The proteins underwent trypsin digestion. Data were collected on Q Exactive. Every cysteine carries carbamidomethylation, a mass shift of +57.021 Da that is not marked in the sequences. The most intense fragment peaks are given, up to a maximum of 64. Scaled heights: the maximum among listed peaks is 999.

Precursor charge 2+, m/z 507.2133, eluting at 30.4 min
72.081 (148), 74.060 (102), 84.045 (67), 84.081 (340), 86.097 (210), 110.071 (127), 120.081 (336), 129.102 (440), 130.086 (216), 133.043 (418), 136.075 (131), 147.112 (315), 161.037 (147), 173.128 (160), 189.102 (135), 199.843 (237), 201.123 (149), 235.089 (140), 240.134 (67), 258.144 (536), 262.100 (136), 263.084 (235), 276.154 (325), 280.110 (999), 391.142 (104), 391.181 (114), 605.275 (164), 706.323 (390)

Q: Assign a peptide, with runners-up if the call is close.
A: CFTVDDEK, 0.99

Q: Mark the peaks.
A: 147.11 y1, 276.15 y2, 391.18 y3, 605.28 y5, 706.32 y6, 129.10 y1-H2O, 130.09 y1-NH3, 258.14 y2-H2O, 391.14 b3-H2O, 133.04 a1, 280.11 a2, 173.13 internal-TV-CO, 201.12 internal-TV, 72.08 Imm-V, 74.06 Imm-T, 84.05 Imm-E-H2O, 84.08 Imm-K-NH3, 120.08 Imm-F